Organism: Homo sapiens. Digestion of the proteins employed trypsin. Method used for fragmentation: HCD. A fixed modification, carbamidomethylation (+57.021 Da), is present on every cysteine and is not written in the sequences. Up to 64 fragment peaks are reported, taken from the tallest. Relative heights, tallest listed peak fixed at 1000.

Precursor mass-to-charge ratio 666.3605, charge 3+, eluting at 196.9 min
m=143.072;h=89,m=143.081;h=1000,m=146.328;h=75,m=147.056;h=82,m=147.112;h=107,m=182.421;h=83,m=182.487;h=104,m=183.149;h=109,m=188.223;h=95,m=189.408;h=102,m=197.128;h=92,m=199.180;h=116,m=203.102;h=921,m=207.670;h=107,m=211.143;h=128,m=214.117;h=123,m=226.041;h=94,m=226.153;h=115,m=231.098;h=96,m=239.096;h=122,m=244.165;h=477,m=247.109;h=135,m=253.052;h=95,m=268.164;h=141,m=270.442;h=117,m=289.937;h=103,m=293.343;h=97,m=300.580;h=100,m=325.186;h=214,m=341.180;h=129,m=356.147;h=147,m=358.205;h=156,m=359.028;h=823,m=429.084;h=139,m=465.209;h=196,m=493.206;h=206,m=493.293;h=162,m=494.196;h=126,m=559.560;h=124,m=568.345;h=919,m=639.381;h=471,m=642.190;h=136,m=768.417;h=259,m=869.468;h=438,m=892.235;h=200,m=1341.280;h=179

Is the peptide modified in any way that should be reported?
Yes, the following: carbamylation on the N-terminus.

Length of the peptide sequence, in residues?
Its length is 18 residues.

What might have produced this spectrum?
#1 [+43.0058]-VAPDEHPILLTEAPLNPK - almost certain, 99%

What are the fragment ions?
147.112 (y1), 244.165 (y2), 358.205 (y3), 568.345 (y5), 639.381 (y6), 768.417 (y7), 869.468 (y8), 143.081 (b1), 214.117 (b2), 226.153 (y2-H2O), 341.180 (y3-NH3), 183.149 (int(PI-CO)), 203.102 (int(TE-CO)), 211.143 (int(PI)), 231.098 (int(TE)), 325.186 (int(PLN))

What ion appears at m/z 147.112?
You are looking at y1 at m/z 147.112, which corresponds to the last residue (K), charge 1+.

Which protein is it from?
Beta-actin-like protein 2 (ACTBL2, Q562R1), residues 97 to 114.

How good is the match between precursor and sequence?
The expected m/z is 666.3616, making the error -1.6 ppm.

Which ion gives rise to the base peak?
Identity of m/z 143.081: b1 - the first residue (V), charge 1+.